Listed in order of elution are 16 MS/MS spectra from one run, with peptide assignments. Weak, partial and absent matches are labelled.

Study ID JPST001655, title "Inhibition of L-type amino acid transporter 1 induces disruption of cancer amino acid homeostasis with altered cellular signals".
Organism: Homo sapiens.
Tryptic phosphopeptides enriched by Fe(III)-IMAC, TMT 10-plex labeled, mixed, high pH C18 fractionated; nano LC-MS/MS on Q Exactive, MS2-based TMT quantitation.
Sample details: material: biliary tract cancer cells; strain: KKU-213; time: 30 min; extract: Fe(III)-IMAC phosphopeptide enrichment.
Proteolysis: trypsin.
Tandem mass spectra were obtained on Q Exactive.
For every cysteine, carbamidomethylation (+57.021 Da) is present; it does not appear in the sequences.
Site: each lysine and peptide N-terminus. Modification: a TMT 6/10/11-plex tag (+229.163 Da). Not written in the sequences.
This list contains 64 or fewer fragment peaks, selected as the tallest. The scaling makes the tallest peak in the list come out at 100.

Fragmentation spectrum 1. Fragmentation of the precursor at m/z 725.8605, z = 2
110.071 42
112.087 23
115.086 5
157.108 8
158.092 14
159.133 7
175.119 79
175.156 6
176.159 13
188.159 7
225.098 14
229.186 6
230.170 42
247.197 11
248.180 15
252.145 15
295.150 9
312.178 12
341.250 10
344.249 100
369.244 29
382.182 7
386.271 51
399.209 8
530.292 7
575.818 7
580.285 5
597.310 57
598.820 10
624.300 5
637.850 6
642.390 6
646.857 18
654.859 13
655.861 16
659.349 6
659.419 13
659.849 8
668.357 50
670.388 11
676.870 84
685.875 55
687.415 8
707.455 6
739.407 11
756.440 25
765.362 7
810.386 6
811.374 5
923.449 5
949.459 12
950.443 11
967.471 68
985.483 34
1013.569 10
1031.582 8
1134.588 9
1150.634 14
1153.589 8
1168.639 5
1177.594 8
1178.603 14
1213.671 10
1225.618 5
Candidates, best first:
1) RPGFS[Phospho]PTSHR [confident]
Theoretical neutral mass: 1449.7081 Da
Residues whose order the peaks leave open: P2-F4, P6-T7
Assignments: 175.119 [y1], 312.178 [y2], 399.209 [y3], 597.310 [y5], 386.271 [b1], 687.415 [b4], 157.108 [y1-H2O], 158.092 [y1-NH3], 295.150 [y2-NH3], 382.182 [y3-NH3], 580.285 [y5-NH3], 967.471 [y9-H3PO4], 670.388 [b4-NH3], 756.440 [b5-H3PO4], 659.419 [a4], 676.870 [p-H3PO4++], 225.098 [internal SH], 110.071 [immonium H], 112.087 [immonium R-NH3], 230.170 [whole tag]

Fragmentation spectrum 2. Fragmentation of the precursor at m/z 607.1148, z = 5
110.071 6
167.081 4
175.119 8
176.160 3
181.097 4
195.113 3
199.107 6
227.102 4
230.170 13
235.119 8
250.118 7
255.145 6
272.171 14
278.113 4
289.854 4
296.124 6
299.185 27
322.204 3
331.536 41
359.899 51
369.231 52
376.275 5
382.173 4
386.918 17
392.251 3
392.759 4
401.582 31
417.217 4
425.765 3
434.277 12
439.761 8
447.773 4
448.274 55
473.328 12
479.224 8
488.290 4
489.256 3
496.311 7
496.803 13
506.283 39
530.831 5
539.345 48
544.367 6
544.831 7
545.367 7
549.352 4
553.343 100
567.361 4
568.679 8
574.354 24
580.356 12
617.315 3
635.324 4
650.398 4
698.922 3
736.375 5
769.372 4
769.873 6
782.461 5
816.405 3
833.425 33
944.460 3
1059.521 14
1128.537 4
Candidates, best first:
1) RRPGAQPLPPPPPSQS[Phospho]PEPTEPHPR [probable]
2) RRPGAQPLPPPPPS[Phospho]QSPEPTEPHPR [unlikely]
Localization is not certain.
Theoretical neutral mass: 3030.5392 Da
Residues whose order the peaks leave open: R1-Q6, P12-S16, P17-E18, P22-H23
Assignments for the leading candidate: 175.119 [y1], 272.171 [y2], 506.283 [y4], 635.324 [y5], 736.375 [y6], 833.425 [y7], 417.217 [y7++], 1059.521 [y9], 448.274 [b6++], 299.185 [b6+++], 496.803 [b7++], 331.536 [b7+++], 553.343 [b8++], 369.231 [b8+++], 401.582 [b9+++], 650.398 [b10++], 698.922 [b11++], 255.145 [y2-NH3], 489.256 [y4-NH3], 617.315 [y5-H2O], 816.405 [y7-NH3], 944.460 [y8-H2O], 1128.537 [y10-H3PO4], 769.372 [y14-H3PO4++], 439.761 [b6-NH3++], 488.290 [b7-NH3++], 544.831 [b8-NH3++], 181.097 [internal PT-H2O], 195.113 [internal PP], 199.107 [internal PT], 227.102 [internal PE], 235.119 [internal PH], 110.071 [immonium H], 230.170 [whole tag], 769.873 [y14-H3PO4++ isotope]

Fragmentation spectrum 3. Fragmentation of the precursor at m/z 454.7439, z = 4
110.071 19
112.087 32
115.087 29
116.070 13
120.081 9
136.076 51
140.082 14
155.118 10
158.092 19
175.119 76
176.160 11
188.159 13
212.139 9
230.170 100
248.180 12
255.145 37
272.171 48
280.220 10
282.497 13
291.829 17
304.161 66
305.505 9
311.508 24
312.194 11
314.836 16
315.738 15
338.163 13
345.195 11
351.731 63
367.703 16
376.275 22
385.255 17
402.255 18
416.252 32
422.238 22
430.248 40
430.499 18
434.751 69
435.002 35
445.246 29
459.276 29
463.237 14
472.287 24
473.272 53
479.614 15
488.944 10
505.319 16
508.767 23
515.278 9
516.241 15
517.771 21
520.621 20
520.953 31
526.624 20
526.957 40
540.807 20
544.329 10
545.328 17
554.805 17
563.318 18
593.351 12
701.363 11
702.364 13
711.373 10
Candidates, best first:
1) KDENYRS[Phospho]LPR [probable]
2) KDENY[Phospho]RSLPR [unlikely]
Localization is not certain.
Theoretical neutral mass: 1814.9446 Da
Residues whose order the peaks leave open: K1-D2
Assignments for the leading candidate: 175.119 [y1], 272.171 [y2], 385.255 [y3], 351.731 [b2++], 416.252 [b3++], 473.272 [b4++], 554.805 [b5++], 422.238 [b6+++], 158.092 [y1-NH3], 255.145 [y2-NH3], 508.767 [y8-H3PO4++], 430.248 [p-H3PO4++++], 112.087 [immonium R-NH3], 136.076 [immonium Y], 230.170 [whole tag], 430.499 [p-H3PO4++++ isotope]

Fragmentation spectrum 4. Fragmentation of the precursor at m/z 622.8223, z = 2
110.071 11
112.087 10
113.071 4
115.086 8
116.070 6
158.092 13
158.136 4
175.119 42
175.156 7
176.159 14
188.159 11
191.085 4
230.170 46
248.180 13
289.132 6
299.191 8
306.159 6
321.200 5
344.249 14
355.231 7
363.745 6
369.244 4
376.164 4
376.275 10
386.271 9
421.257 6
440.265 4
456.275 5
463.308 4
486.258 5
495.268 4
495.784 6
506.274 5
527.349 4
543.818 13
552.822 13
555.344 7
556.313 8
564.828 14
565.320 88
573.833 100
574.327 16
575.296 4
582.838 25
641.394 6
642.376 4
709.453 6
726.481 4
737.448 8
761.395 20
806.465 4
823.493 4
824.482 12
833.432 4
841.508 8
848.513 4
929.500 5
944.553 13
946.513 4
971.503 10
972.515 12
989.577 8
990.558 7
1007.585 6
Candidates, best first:
1) RSVS[Phospho]LSMR [confident]
Theoretical neutral mass: 1243.6311 Da
Residues whose order the peaks leave open: S2-S4, L5-S6
Assignments: 175.119 [y1], 306.159 [y2], 506.274 [y4], 386.271 [b1], 158.092 [y1-NH3], 289.132 [y2-NH3], 376.164 [y3-NH3], 575.296 [y5-H3PO4], 761.395 [y7-H3PO4], 456.275 [b2-NH3], 555.344 [b3-NH3], 641.394 [b4-H3PO4], 321.200 [b4-H3PO4++], 841.508 [b6-H3PO4], 421.257 [b6-H3PO4++], 573.833 [p-H3PO4++], 112.087 [immonium R-NH3], 230.170 [whole tag]

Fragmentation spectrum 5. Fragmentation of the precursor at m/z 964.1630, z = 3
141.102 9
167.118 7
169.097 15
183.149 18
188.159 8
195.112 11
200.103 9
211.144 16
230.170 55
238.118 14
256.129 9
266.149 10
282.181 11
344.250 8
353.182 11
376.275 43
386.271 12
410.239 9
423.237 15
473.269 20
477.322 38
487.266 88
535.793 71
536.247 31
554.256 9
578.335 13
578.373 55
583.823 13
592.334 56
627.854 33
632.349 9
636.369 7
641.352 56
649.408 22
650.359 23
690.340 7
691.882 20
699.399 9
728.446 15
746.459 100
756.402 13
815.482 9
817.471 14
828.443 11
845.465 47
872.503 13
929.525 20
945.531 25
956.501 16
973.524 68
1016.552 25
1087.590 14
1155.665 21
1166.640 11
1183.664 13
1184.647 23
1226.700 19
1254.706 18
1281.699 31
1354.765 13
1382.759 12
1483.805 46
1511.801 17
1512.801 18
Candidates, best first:
1) RATASEQPLAQEPPASGGS[Phospho]PATTK [confident]
Theoretical neutral mass: 2889.4639 Da
Residues whose order the peaks leave open: A2-E6, P13-S19
Assignments: 376.275 [y1], 477.322 [y2], 578.373 [y3], 649.408 [y4], 746.459 [y5], 690.340 [y12++], 386.271 [b1], 845.465 [b6], 423.237 [b6++], 973.524 [b7], 487.266 [b7++], 535.793 [b8++], 1183.664 [b9], 592.334 [b9++], 1254.706 [b10], 627.854 [b10++], 1382.759 [b11], 691.882 [b11++], 1511.801 [b12], 756.402 [b12++], 728.446 [y5-H2O], 815.482 [y6-H3PO4], 872.503 [y7-H3PO4], 929.525 [y8-H3PO4], 1016.552 [y9-H3PO4], 1087.590 [y10-H3PO4], 1184.647 [y11-H3PO4], 1281.699 [y12-H3PO4], 641.352 [y12-H3PO4++], 699.399 [b5-NH3], 828.443 [b6-NH3], 956.501 [b7-NH3], 1166.640 [b9-NH3], 583.823 [b9-NH3++], 817.471 [a6], 945.531 [a7], 1155.665 [a9], 1226.700 [a10], 1354.765 [a11], 1483.805 [a12], 141.102 [internal PA-CO], 167.118 [internal PP-CO], 169.097 [internal PA], 183.149 [internal PL-CO], 195.112 [internal PP], 200.103 [internal AQ], 211.144 [internal PL], 238.118 [internal PAS-H2O], 256.129 [internal PAS], 266.149 [internal PPA], 282.181 [internal PLA], 353.182 [internal PPAS], 410.239 [internal QPLA], 230.170 [whole tag], 1512.801 [b12 isotope]

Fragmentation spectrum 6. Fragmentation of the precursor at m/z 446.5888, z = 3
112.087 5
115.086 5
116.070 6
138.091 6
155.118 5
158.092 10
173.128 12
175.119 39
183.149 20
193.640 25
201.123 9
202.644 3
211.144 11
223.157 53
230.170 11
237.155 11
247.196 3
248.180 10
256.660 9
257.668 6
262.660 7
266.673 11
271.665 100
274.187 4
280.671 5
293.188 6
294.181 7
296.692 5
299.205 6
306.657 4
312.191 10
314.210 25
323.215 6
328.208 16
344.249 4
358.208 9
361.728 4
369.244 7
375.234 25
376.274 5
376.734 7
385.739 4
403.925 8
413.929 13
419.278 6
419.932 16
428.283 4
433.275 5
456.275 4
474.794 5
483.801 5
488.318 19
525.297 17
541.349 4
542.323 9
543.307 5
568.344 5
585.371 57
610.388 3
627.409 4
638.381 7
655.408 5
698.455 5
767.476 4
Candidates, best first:
1) RSS[Phospho]IPITVR [confident]
Theoretical neutral mass: 1336.7431 Da
Residues whose order the peaks leave open: none
Assignments: 175.119 [y1], 274.187 [y2], 375.234 [y3], 488.318 [y4], 585.371 [y5], 293.188 [y5++], 698.455 [y6], 193.640 [b1++], 237.155 [b2++], 158.092 [y1-NH3], 358.208 [y3-NH3], 568.344 [y5-NH3], 767.476 [y7-H3PO4], 456.275 [b2-NH3], 542.323 [b3-H3PO4], 271.665 [b3-H3PO4++], 655.408 [b4-H3PO4], 328.208 [b4-H3PO4++], 376.734 [b5-H3PO4++], 433.275 [b6-H3PO4++], 483.801 [b7-H3PO4++], 413.929 [p-H3PO4+++], 173.128 [internal TV-CO], 183.149 [internal IP-CO], 201.123 [internal TV], 211.144 [internal IP], 294.181 [internal PIT-H2O], 312.191 [internal PIT], 112.087 [immonium R-NH3], 230.170 [whole tag]

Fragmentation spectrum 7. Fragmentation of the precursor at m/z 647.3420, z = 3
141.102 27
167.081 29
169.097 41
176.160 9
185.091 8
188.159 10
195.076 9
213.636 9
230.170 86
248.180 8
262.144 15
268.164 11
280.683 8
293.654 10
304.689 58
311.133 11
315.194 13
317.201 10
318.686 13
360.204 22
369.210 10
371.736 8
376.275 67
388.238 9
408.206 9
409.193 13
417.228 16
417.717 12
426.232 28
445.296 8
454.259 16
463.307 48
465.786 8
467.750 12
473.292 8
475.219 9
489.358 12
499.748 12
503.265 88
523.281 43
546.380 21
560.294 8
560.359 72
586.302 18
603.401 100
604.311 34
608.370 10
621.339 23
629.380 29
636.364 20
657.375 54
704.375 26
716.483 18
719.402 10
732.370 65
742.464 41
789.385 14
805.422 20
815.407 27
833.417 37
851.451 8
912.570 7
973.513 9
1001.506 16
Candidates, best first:
1) GTDTQTPAVLS[Phospho]PSK [confident]
Theoretical neutral mass: 1939.0069 Da
Residues whose order the peaks leave open: G1-T2, P7-A8, V9-S11
Assignments: 376.275 [y1], 463.307 [y2], 560.359 [y3], 280.683 [y3++], 388.238 [b2], 503.265 [b3], 604.311 [b4], 732.370 [b5], 833.417 [b6], 1001.506 [b8], 445.296 [y2-H2O], 629.380 [y4-H3PO4], 315.194 [y4-H3PO4++], 742.464 [y5-H3PO4], 371.736 [y5-H3PO4++], 912.570 [y7-H3PO4], 586.302 [b4-H2O], 815.407 [b6-H2O], 704.375 [a5], 805.422 [a6], 973.513 [a8], 268.164 [internal PAV], 369.210 [internal TPAV], 230.170 [whole tag]

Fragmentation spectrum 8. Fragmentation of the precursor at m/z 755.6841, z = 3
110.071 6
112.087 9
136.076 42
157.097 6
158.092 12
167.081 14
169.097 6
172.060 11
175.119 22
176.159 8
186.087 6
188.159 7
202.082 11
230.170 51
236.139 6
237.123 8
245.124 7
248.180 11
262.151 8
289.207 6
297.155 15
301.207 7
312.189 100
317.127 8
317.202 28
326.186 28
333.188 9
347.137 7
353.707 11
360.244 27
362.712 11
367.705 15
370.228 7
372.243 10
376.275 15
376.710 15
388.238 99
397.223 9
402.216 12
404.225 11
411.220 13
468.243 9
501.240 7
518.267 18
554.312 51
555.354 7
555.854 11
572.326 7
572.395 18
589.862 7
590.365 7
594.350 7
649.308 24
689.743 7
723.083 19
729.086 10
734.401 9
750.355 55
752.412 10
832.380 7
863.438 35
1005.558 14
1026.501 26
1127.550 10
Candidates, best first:
1) SAPS[Phospho]PTSNSTYLTMNAASR [probable]
2) SAPSPT[Phospho]SNSTYLTMNAASR [unlikely]
Localization is not certain.
Theoretical neutral mass: 2264.0347 Da
Residues whose order the peaks leave open: P3-S9
Assignments for the leading candidate: 175.119 [y1], 262.151 [y2], 333.188 [y3], 404.225 [y4], 518.267 [y5], 649.308 [y6], 750.355 [y7], 863.438 [y8], 1026.501 [y9], 1127.550 [y10], 317.202 [b1], 388.238 [b2], 158.092 [y1-NH3], 245.124 [y2-NH3], 501.240 [y5-NH3], 370.228 [b2-H2O], 554.312 [b4-H3PO4], 752.412 [b6-H3PO4], 832.380 [b6-H2O], 289.207 [a1], 360.244 [a2], 169.097 [internal AP], 186.087 [internal NA], 202.082 [internal SN], 317.127 [internal MNA], 347.137 [internal TMN], 112.087 [immonium R-NH3], 136.076 [immonium Y], 230.170 [whole tag]

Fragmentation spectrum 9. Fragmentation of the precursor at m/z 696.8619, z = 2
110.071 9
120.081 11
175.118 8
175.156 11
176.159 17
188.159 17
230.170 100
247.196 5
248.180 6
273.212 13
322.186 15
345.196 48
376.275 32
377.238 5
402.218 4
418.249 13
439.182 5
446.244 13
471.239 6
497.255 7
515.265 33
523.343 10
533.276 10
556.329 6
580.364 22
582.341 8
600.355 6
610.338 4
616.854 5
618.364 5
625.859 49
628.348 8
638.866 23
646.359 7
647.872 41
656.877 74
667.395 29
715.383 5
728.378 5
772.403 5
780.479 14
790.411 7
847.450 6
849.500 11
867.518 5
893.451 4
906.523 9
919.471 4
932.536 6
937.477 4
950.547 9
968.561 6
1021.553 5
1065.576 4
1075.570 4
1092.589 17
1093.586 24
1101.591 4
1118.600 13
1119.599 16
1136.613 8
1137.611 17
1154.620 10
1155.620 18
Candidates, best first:
1) DTS[Phospho]LSGFK [probable]
2) DTSLS[Phospho]GFK [unlikely]
Localization is not certain.
Theoretical neutral mass: 1391.7103 Da
Residues whose order the peaks leave open: none
Assignments for the leading candidate: 376.275 [y1], 523.343 [y2], 580.364 [y3], 667.395 [y4], 780.479 [y5], 345.196 [b1], 446.244 [b2], 849.500 [y6-H3PO4], 950.547 [y7-H3PO4], 515.265 [b3-H3PO4], 628.348 [b4-H3PO4], 715.383 [b5-H3PO4], 772.403 [b6-H3PO4], 919.471 [b7-H3PO4], 418.249 [a2], 647.872 [p-H3PO4++], 120.081 [immonium F], 230.170 [whole tag]

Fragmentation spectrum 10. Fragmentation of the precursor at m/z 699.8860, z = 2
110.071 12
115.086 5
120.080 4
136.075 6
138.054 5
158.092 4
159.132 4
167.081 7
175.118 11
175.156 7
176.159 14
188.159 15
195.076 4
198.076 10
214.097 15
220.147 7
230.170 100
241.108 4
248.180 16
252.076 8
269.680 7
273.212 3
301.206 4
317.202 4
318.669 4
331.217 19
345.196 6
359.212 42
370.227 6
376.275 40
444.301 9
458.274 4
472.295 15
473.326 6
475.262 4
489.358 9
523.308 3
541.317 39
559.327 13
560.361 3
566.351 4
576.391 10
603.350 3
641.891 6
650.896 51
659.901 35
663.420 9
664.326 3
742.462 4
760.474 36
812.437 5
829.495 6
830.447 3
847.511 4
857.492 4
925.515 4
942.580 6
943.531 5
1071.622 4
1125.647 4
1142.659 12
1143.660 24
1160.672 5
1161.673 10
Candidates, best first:
1) ELS[Phospho]PSSLK [confident]
Theoretical neutral mass: 1397.7573 Da
Residues whose order the peaks leave open: none
Assignments: 376.275 [y1], 489.358 [y2], 576.391 [y3], 663.420 [y4], 760.474 [y5], 359.212 [b1], 472.295 [b2], 742.462 [y5-H2O], 829.495 [y6-H3PO4], 942.580 [y7-H3PO4], 541.317 [b3-H3PO4], 812.437 [b6-H3PO4], 925.515 [b7-H3PO4], 331.217 [a1], 444.301 [a2], 650.896 [p-H3PO4++], 230.170 [whole tag]

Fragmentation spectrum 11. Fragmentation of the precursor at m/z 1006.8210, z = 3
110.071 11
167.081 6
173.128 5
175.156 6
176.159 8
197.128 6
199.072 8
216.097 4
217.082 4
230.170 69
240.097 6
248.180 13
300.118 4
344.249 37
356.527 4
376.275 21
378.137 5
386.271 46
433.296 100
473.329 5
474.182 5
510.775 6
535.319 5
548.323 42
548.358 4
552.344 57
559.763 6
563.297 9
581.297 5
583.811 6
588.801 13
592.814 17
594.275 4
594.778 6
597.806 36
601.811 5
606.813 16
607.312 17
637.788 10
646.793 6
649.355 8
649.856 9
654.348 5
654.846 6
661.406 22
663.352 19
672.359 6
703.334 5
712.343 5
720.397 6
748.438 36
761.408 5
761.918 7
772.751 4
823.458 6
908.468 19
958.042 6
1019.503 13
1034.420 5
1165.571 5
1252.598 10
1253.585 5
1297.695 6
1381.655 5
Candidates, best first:
1) RPS[Phospho]PSSQSSSLLTESEQCSLDGK [unlikely]
2) RPSPSSQSS[Phospho]SLLTESEQCSLDGK [unlikely]
3) RPSPSSQS[Phospho]SSLLTESEQCSLDGK [unlikely]
4) RPSPSS[Phospho]QSSSLLTESEQCSLDGK [unlikely]
Localization is not certain.
Assignments for the leading candidate: 376.275 [y1], 433.296 [y2], 548.323 [y3], 661.406 [y4], 748.438 [y5], 908.468 [y6], 1165.571 [y8], 1252.598 [y9], 1381.655 [y10], 386.271 [b1], 712.343 [b11++], 1019.503 [y7-NH3], 552.344 [b3-H3PO4], 823.458 [b6-H3PO4], 559.763 [b8-H2O++], 563.297 [b9-H3PO4++], 606.813 [b10-H3PO4++], 646.793 [b10-H2O++], 663.352 [b11-H3PO4++], 703.334 [b11-H2O++], 199.072 [internal ES-H2O], 216.097 [internal SQ], 217.082 [internal ES], 474.182 [internal ESEQ], 230.170 [whole tag], 607.312 [b10-H3PO4++ isotope]

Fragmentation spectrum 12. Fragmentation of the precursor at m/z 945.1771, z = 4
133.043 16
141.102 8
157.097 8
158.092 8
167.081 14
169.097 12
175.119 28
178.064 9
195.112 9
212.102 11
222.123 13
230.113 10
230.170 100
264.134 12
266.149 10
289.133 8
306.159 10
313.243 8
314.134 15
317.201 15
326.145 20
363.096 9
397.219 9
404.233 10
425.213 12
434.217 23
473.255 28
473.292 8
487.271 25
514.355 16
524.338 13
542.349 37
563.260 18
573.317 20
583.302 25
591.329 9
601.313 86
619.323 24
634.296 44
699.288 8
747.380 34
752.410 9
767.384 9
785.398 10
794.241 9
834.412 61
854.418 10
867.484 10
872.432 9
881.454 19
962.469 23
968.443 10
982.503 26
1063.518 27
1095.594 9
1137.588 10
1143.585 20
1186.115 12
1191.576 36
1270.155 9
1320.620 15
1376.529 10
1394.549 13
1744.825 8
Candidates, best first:
1) SSS[Phospho]QPSSCCSDPSKPGGNVEGATQSLAEQMR [possible]
2) SSSQPS[Phospho]SCCSDPSKPGGNVEGATQSLAEQMR [unlikely]
3) SSSQPSS[Phospho]CCSDPSKPGGNVEGATQSLAEQMR [unlikely]
4) SSSQPSSCCS[Phospho]DPSKPGGNVEGATQSLAEQMR [unlikely]
Localization is not certain.
Assignments for the leading candidate: 175.119 [y1], 306.159 [y2], 434.217 [y3], 563.260 [y4], 634.296 [y5], 747.380 [y6], 834.412 [y7], 962.469 [y8], 1063.518 [y9], 1191.576 [y11], 1320.620 [y12], 1744.825 [y17], 1143.585 [y20++], 317.201 [b1], 404.233 [b2], 699.288 [b4], 158.092 [y1-NH3], 289.133 [y2-NH3], 473.255 [b3-H3PO4], 601.313 [b4-H3PO4], 785.398 [b6-H3PO4], 872.432 [b7-H3PO4], 1394.549 [b11-H3PO4], 968.443 [b14-H3PO4++], 212.102 [internal PGG], 230.113 [internal TQ], 326.145 [internal PGGN], 363.096 [internal CSD], 425.213 [internal PGGNV], 524.338 [internal PSK-H2O], 542.349 [internal PSK], 133.043 [immonium C(cam)], 230.170 [whole tag]

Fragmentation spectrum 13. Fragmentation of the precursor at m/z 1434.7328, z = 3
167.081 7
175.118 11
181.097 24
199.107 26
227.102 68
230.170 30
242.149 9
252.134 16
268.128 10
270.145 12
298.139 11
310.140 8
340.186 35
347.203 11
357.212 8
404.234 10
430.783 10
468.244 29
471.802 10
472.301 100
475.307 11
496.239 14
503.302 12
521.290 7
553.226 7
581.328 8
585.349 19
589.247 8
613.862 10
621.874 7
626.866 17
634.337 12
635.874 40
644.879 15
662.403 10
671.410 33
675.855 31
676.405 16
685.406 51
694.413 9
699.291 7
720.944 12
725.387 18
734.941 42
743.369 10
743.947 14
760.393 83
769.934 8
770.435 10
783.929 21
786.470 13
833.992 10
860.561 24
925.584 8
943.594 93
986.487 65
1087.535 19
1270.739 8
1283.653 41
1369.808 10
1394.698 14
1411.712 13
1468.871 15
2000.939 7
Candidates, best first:
1) SSVKT[Phospho]PETVVPTAPELQPSTSTDQPVTPEPTSQATR [probable]
Theoretical neutral mass: 4301.1722 Da
Residues whose order the peaks leave open: S1-S2, P6-E7, T8-V10, P11-D23, P25-V26, P28-E29, P30-Q33, A34-T35
Assignments: 175.118 [y1], 347.203 [y3], 760.393 [y7], 986.487 [y9], 1087.535 [y10], 1283.653 [y12], 1411.712 [y13], 404.234 [b2], 503.302 [b3], 860.561 [b4], 430.783 [b4++], 521.290 [b5++], 634.337 [b7++], 783.929 [b10++], 743.369 [y7-NH3], 1394.698 [y13-NH3], 943.594 [b5-H3PO4], 472.301 [b5-H3PO4++], 585.349 [b7-H3PO4++], 1270.739 [b8-H3PO4], 635.874 [b8-H3PO4++], 675.855 [b8-H2O++], 1369.808 [b9-H3PO4], 685.406 [b9-H3PO4++], 725.387 [b9-H2O++], 1468.871 [b10-H3PO4], 734.941 [b10-H3PO4++], 833.992 [b12-H3PO4++], 475.307 [a3], 181.097 [internal PT-H2O], 199.107 [internal PT], 227.102 [internal PE], 242.149 [internal LQ], 252.134 [internal PTA-H2O], 270.145 [internal PTA], 298.139 [internal APE], 340.186 [internal PEL], 468.244 [internal PELQ], 496.239 [internal PTAPE], 589.247 [internal PSTSTD], 230.170 [whole tag]

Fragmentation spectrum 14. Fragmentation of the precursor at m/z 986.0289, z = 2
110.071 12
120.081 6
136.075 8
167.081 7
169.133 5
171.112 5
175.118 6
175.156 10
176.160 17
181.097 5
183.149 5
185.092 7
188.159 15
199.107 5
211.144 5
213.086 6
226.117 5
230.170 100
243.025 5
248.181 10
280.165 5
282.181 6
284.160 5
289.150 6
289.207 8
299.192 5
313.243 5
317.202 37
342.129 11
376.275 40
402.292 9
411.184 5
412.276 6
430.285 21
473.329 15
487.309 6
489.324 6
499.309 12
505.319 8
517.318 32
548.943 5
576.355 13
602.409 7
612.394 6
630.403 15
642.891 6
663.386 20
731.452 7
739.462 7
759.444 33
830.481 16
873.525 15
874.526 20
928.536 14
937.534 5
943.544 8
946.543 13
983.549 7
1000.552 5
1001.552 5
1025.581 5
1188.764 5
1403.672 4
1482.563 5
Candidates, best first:
1) SLSLEATS[Phospho]PLSAEK [probable]
2) SLSLEAT[Phospho]SPLSAEK [unlikely]
Localization is not certain.
Theoretical neutral mass: 1970.0379 Da
Residues whose order the peaks leave open: T7-S8, P9-L10
Assignments for the leading candidate: 376.275 [y1], 505.319 [y2], 576.355 [y3], 663.386 [y4], 873.525 [y6], 317.202 [b1], 430.285 [b2], 517.318 [b3], 630.403 [b4], 759.444 [b5], 830.481 [b6], 487.309 [y2-H2O], 412.276 [b2-H2O], 499.309 [b3-H2O], 612.394 [b4-H2O], 1000.552 [b8-H3PO4], 289.207 [a1], 402.292 [a2], 489.324 [a3], 602.409 [a4], 731.452 [a5], 183.149 [internal PL-CO], 211.144 [internal PL], 230.170 [whole tag], 1001.552 [b8-H3PO4 isotope]

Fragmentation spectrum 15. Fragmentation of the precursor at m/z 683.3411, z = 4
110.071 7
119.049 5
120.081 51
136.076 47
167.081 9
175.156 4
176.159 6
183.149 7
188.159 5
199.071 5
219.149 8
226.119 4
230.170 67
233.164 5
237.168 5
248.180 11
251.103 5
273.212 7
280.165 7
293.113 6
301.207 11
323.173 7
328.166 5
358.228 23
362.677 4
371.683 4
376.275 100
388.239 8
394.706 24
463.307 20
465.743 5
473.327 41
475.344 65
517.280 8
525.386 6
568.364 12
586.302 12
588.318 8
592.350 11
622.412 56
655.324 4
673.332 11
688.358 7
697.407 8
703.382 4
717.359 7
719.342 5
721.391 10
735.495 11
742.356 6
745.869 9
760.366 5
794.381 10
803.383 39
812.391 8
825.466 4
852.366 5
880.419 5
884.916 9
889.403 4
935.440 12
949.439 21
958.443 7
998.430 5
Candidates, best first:
1) ASES[Phospho]SSEEKDDYEIFVK [possible]
2) ASESS[Phospho]SEEKDDYEIFVK [unlikely]
3) ASESSS[Phospho]EEKDDYEIFVK [unlikely]
Localization is not certain.
Assignments for the leading candidate: 376.275 [y1], 475.344 [y2], 622.412 [y3], 735.495 [y4], 301.207 [b1], 388.239 [b2], 517.280 [b3], 852.366 [b11++], 998.430 [b13++], 586.302 [b4-H3PO4], 673.332 [b5-H3PO4], 760.366 [b6-H3PO4], 889.403 [b7-H3PO4], 688.358 [b9-H3PO4++], 745.869 [b10-H3PO4++], 803.383 [b11-H3PO4++], 884.916 [b12-H3PO4++], 949.439 [b13-H3PO4++], 273.212 [a1], 293.113 [internal YE], 588.318 [internal KDD], 703.382 [internal SEEK], 717.359 [internal EKDD], 120.081 [immonium F], 136.076 [immonium Y], 230.170 [whole tag]

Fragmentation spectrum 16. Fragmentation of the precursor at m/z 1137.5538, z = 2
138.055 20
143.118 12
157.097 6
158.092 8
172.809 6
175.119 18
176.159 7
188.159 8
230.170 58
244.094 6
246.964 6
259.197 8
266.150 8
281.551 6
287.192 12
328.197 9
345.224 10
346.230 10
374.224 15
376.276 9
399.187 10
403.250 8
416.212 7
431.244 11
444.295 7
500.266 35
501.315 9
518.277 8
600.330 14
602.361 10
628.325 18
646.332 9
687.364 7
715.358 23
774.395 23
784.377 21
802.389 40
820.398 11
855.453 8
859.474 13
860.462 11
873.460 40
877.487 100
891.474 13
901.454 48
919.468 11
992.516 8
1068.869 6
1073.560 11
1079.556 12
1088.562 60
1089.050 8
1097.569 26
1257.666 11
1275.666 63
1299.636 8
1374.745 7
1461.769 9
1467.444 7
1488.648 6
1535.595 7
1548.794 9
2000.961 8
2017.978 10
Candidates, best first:
1) GSGSQS[Phospho]SVPSVDQFTGVGIR [likely]
2) GSGSQSS[Phospho]VPSVDQFTGVGIR [unlikely]
Localization is not certain.
Assignments for the leading candidate: 175.119 [y1], 345.224 [y3], 444.295 [y4], 501.315 [y5], 602.361 [y6], 877.487 [y8], 992.516 [y9], 1275.666 [y12], 1374.745 [y13], 1461.769 [y14], 287.192 [b1], 374.224 [b2], 431.244 [b3], 518.277 [b4], 646.332 [b5], 158.092 [y1-NH3], 328.197 [y3-NH3], 859.474 [y8-H2O], 860.462 [y8-NH3], 1257.666 [y12-H2O], 500.266 [b4-H2O], 628.325 [b5-H2O], 715.358 [b6-H3PO4], 802.389 [b7-H3PO4], 901.454 [b8-H3PO4], 1299.636 [b12-H3PO4], 259.197 [a1], 346.230 [a2], 403.250 [a3], 1088.562 [p-H3PO4++], 157.097 [internal GV], 244.094 [internal DQ], 399.187 [internal PSVD], 230.170 [whole tag]